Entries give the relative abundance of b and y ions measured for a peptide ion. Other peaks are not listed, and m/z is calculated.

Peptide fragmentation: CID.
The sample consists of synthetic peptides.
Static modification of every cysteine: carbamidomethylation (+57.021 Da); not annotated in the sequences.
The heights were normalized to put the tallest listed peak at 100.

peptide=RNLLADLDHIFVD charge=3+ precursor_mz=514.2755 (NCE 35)
233.113 7 y2
380.182 1 y3
581.322 7 b10²⁺
654.857 44 b11²⁺
704.391 100 b12²⁺

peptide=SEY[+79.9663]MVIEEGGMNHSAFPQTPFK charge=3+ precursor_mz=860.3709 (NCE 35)
391.234 5 y3
460.112 19 b3
468.253 1 y8²⁺
492.282 2 y4
580.298 2 y10²⁺
591.152 13 b4
620.340 1 y5
637.320 7 y11²⁺
690.220 24 b5
702.840 4 y12²⁺
717.393 17 y6
731.351 6 y13²⁺
759.862 41 y14²⁺
779.291 3 b13²⁺
803.305 13 b6
822.807 3 b14²⁺
824.383 43 y15²⁺
864.461 3 y7
888.904 35 y16²⁺
931.860 1 b16²⁺
932.347 5 b7
935.499 2 y8
945.446 100 y17²⁺
994.980 29 y18²⁺
1022.531 4 y9
1044.416 1 b18²⁺
1060.501 30 y19²⁺
1061.390 10 b8
1094.939 2 b19²⁺
1118.411 3 b9
1159.589 3 y10
1175.433 2 b10
1182.016 37 y20²⁺
1217.000 1 b21²⁺
1273.632 1 y11

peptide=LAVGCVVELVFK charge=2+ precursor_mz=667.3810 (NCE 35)
284.197 7 b3
294.181 23 y2
341.218 3 b4
393.250 14 y3
497.276 15 y8²⁺
501.249 8 b5
506.334 17 y4
525.786 1 y9²⁺
575.320 97 y10²⁺
600.317 16 b6
610.839 11 y11²⁺
635.376 30 y5
699.386 10 b7
734.445 54 y6
828.428 9 b8
833.513 39 y7
941.512 13 b9
993.544 29 y8
1040.581 24 b10
1050.565 100 y9
1149.634 42 y10
1187.649 6 b11
1220.671 4 y11

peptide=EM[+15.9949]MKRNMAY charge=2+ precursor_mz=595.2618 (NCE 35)
457.223 100 y7²⁺
469.206 11 b7²⁺
504.725 89 b8²⁺
530.740 67 y8²⁺
654.303 33 y5
782.398 22 y6
913.438 44 y7

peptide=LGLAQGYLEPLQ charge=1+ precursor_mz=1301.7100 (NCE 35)
483.293 2 b5
486.256 2 y4
599.340 2 y5
703.377 6 b7
762.403 3 y6
816.461 11 b8
819.425 7 y7
945.504 100 b9
947.483 7 y8
1018.520 5 y9
1042.557 8 b10
1131.604 2 y10
1155.641 58 b11

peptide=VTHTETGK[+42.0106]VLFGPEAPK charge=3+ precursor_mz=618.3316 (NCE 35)
244.166 11 y2
315.203 3 y3
373.198 11 y7²⁺
429.740 24 y8²⁺
448.727 18 b8²⁺
479.274 7 y9²⁺
498.261 55 b9²⁺
541.298 40 y5
554.803 100 b10²⁺
564.327 2 y10²⁺
568.273 2 b5
592.837 3 y11²⁺
598.320 79 y6
628.338 19 b11²⁺
643.361 3 y12²⁺
656.848 34 b12²⁺
669.320 2 b6
705.375 1 b13²⁺
707.882 2 y13²⁺
745.388 84 y7
769.896 7 b14²⁺
805.415 61 b15²⁺
826.936 1 y15²⁺
853.941 2 b16²⁺
858.472 27 y8
896.447 12 b8
957.540 9 y9
995.516 22 b9
1108.600 7 b10

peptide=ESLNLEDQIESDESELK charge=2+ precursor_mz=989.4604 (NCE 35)
330.166 2 b3
389.239 3 y3
444.209 5 b4
468.711 2 y8²⁺
476.271 16 y4
557.293 10 b5
589.283 3 y10²⁺
605.314 17 y5
686.336 11 b6
711.318 3 y12²⁺
720.341 24 y6
767.860 6 y13²⁺
801.362 14 b7
807.373 64 y7
824.881 10 y14²⁺
881.423 15 y15²⁺
929.421 11 b8
936.416 100 y8
1042.505 15 b9
1049.500 39 y9
1171.548 20 b10
1177.558 21 y10
1258.580 5 b11
1292.585 64 y11
1373.607 4 b12
1421.628 48 y12
1502.649 6 b13
1534.712 15 y13
1589.681 2 b14
1648.755 6 y14
1718.724 5 b15
1831.808 4 b16

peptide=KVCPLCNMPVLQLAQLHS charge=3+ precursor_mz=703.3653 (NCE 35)
242.629 3 y4²⁺
243.109 8 y2
299.673 2 b5²⁺
356.193 7 y3
379.688 4 b6²⁺
388.201 7 b3
398.719 2 y7²⁺
436.710 4 b7²⁺
455.261 8 y8²⁺
484.251 30 y4
485.254 17 b4
502.230 21 b8²⁺
550.756 7 b9²⁺
553.322 38 y10²⁺
555.289 47 y5
598.338 10 b5
600.290 13 b10²⁺
618.842 52 y11²⁺
656.832 21 b11²⁺
668.373 34 y6
675.864 100 y12²⁺
720.862 16 b12²⁺
755.879 5 y13²⁺
758.369 4 b6
777.404 43 b13²⁺
796.431 19 y7
812.922 10 b14²⁺
860.947 9 y15²⁺
872.412 7 b7
876.952 6 b15²⁺
909.515 12 y8
933.494 27 b16²⁺
940.963 3 y16²⁺
990.497 5 y17²⁺
1003.452 26 b8
1008.584 4 y9
1105.636 15 y10
1199.573 2 b10

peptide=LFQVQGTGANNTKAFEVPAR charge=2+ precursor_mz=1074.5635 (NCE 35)
343.209 15 y3
389.218 9 b3
442.277 26 y4
488.287 6 b4
571.320 10 y5
616.345 6 b5
659.349 1 y12²⁺
673.367 3 b6
680.354 1 b13²⁺
715.873 3 b14²⁺
718.388 22 y6
738.384 4 y14²⁺
766.894 9 y15²⁺
774.414 3 b7
789.425 100 y7
830.924 4 y16²⁺
831.436 6 b8
880.458 28 y17²⁺
902.473 7 b9
903.463 12 b17²⁺
917.520 13 y8
944.487 18 y18²⁺
951.989 1 b18²⁺
987.508 4 b19²⁺
1016.516 1 b10
1018.568 22 y9
1130.559 4 b11
1132.611 10 y10
1231.607 4 b12
1246.654 21 y11
1317.691 13 y12
1359.702 6 b13
1374.712 35 y13
1430.739 15 b14
1475.760 9 y14
1532.782 47 y15
1577.807 7 b15
1660.840 12 y16
1706.850 13 b16
1759.909 4 y17
1805.918 19 b17
1974.008 6 b19

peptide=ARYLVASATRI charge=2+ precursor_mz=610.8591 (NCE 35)
228.146 12 b2
545.312 100 b10²⁺
547.320 25 y5
575.341 12 y10²⁺
618.357 38 y6
674.398 25 b6
717.425 50 y7
761.430 12 b7
830.509 38 y8
832.468 38 b8
933.515 25 b9
993.573 75 y9

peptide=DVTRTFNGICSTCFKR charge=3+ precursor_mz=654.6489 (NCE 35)
215.103 2 b2
287.153 3 b5²⁺
303.214 4 y2
305.660 3 y4²⁺
316.150 1 b3
356.184 4 y5²⁺
399.700 7 y6²⁺
417.709 3 b7²⁺
446.220 6 b8²⁺
450.282 8 y3
472.251 8 b4
479.715 38 y7²⁺
502.762 6 b9²⁺
536.257 5 y8²⁺
564.768 11 y9²⁺
573.299 10 b5
582.777 5 b10²⁺
610.313 34 y4
621.790 7 y10²⁺
626.293 9 b11²⁺
695.324 4 y11²⁺
711.361 23 y5
720.367 11 b6
745.848 11 y12²⁺
756.832 2 b13²⁺
798.393 59 y6
823.898 4 y13²⁺
830.366 1 b14²⁺
834.410 12 b7
874.422 29 y14²⁺
891.432 67 b8
894.414 2 b15²⁺
958.423 100 y7
1004.516 42 b9
1071.507 1 y8
1128.529 2 y9
1164.547 5 b10
1251.579 1 b11

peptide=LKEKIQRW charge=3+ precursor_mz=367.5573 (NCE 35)
205.097 3 y1
242.186 6 b2
301.674 5 y4²⁺
306.708 4 b5²⁺
371.229 1 b3
430.243 74 y6²⁺
448.787 3 b7²⁺
489.257 11 y3
494.290 100 y7²⁺
499.324 7 b4
602.341 8 y4
730.436 1 y5
859.478 1 y6

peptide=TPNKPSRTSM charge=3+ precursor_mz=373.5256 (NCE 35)
339.666 96 y6²⁺
460.735 27 y8²⁺
485.259 8 b9²⁺
494.239 8 y4
509.261 100 y9²⁺

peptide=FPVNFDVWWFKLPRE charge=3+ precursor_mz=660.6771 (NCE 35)
245.128 4 b2
321.700 1 y5²⁺
344.197 2 b3
395.235 3 y6²⁺
401.214 13 y3
458.240 2 b4
488.274 8 y7²⁺
514.298 20 y4
581.314 7 y8²⁺
605.308 4 b5
630.848 18 y9²⁺
642.393 16 y5
688.362 11 y10²⁺
720.335 7 b6
761.896 24 y11²⁺
789.462 18 y6
790.408 3 b12²⁺
819.404 100 b7
868.451 83 y13²⁺
916.985 24 b14²⁺
975.541 8 y7
1005.483 7 b8
1161.620 3 y8
1191.562 3 b9
1260.689 1 y9
1338.631 2 b10